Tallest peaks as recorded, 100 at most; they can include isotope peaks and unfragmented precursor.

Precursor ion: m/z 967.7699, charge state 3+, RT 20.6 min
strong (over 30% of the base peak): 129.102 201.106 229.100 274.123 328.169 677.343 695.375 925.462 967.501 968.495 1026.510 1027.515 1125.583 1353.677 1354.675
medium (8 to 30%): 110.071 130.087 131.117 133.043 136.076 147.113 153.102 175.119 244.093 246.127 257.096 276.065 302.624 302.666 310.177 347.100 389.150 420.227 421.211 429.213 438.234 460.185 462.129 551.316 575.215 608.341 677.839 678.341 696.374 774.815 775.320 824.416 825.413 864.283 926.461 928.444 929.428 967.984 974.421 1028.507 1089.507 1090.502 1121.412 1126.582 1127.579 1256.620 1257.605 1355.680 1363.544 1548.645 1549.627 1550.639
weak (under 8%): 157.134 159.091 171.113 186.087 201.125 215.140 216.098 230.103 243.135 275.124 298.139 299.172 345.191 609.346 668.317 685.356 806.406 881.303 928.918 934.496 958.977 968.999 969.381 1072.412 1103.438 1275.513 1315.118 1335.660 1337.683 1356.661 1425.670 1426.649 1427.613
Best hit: LC[+57.0215]DADC[+57.0215]EKELENAPMVTTESGLQYK
Certainty: 99%
Modified residues: carbamidomethylation on C2 and carbamidomethylation on C6; Formula: C120H193N31O46S3; Calculated mass: 2900.2878 Da; Share of listed intensity explained: 71%; Source protein: peptidylprolyl isomerase (BRADI_3g41800v3, A0A2K2D2L3); Protein positions: 122-146; Species: Brachypodium distachyon; Measured neutral mass: 2900.288 Da
What each peak is: y1-H2O+ = 129.102, y1-NH3+ = 130.087, immonium C(cam) = 133.043, immonium Y = 136.076, y1+ = 147.113, GL internal = 171.113, NA internal = 186.087, PM-CO internal = 201.106, VT internal = 201.125, EL-CO internal = 215.140, EN-CO internal = 216.098, PM internal = 229.100, PM internal iso1 = 230.103, EL internal = 243.135, EN internal = 244.093, a2+ = 246.127, b2+ = 274.123, b2+ iso1 = 275.124, C[+57.0215]D internal = 276.065, GLQ internal = 299.172, y2+ = 310.177, PMV internal = 328.169, C[+57.0215]DA internal = 347.100, b3+ = 389.150, y3-H2O+ = 420.227, y3-NH3+ = 421.211, y3+ = 438.234, b4+ = 460.185, C[+57.0215]DAD internal = 462.129, y4+ = 551.316, b5+ = 575.215, y5+ = 608.341, y5+ iso1 = 609.346, y12++ = 677.343, y12++ iso1 = 677.839, y12++ iso2 = 678.341, y6+ = 695.375, y6+ iso1 = 696.374, b13++ = 774.815, b13++ iso1 = 775.320, y7-H2O+ = 806.406, y7+ = 824.416, y7+ iso1 = 825.413, b7+ = 864.283, y8+ = 925.462, y8+ iso1 = 926.461, y9+ = 1026.510, y9+ iso1 = 1027.515, b9+ = 1121.412, y10+ = 1125.583, y10+ iso1 = 1126.582, y10+ iso2 = 1127.579, y11+ = 1256.620, y12-H2O+ = 1335.660, y12+ = 1353.677, y12+ iso1 = 1354.675, y12+ iso2 = 1355.680, b11+ = 1363.544, b13+ = 1548.645

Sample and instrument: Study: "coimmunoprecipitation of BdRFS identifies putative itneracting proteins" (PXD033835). Origin (species): Brachypodium distachyon. The study looks for proteins that interact with the Brachypodium distachyon Regulator of Stress and Flowering protein (BdRFS) in healthy leaf tissue. An N-terminally His-SUMO-tagged BdRFS, truncated by its first 45 residues to make it soluble, was used as bait for co-immunoprecipitation, and the eluted proteins were identified by LC-MS/MS. Sample conditions: material: leaf; health: healthy; extract: co-immunoprecipitation eluate, in-gel trypsin digest. Proteins were cut into peptides with trypsin. Measured on Q Exactive HF (HCD).